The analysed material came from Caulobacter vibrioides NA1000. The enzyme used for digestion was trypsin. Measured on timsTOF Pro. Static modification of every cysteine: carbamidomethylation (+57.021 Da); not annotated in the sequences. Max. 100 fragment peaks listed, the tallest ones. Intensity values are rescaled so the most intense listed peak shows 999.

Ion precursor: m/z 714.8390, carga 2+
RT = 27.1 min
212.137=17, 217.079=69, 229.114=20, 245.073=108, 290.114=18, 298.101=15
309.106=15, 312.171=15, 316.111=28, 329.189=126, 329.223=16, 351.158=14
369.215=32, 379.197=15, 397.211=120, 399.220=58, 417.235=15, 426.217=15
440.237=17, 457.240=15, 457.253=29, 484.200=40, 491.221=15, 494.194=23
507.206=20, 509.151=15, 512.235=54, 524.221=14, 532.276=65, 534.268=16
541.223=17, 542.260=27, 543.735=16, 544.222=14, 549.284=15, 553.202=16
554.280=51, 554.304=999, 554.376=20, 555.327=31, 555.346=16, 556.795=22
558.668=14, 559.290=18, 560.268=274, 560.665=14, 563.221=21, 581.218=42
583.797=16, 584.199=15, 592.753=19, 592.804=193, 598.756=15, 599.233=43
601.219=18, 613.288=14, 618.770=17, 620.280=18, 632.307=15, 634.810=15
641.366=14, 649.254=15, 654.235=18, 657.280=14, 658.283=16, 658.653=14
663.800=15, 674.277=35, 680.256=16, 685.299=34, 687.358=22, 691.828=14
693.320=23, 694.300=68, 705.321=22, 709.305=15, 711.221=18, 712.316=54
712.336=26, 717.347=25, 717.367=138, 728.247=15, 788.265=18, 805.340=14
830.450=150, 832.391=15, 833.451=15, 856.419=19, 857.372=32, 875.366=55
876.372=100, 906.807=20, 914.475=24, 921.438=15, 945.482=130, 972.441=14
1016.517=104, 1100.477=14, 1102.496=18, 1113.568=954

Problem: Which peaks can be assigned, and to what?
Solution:
ion	m/z
y3 +PGR	329.189
y5 +GA	457.253
y6 +P	554.304
y7 +Y	717.367
y8 +L	830.450
y9 +D	945.482
y10 +A	1016.517
y11 +P	1113.568
y12²⁺ +A	592.804
b2 +DE	245.073
b3 +A	316.111
b5 +PA	484.200
b6 +D	599.233
b7 +L	712.316
b8 +Y	875.366
b9 +P	972.441
b11 +GA	1100.477
y3-NH3	312.171
y12-H2O²⁺	583.797
b3-H2O	298.101
b6-H2O	581.218
b7-H2O	694.300
b8-H2O	857.372
a2	217.079
internal PADL	397.211
internal PADLY	560.268

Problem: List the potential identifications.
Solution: DEAPADLYPGAPGR
How sure: near certain, 99%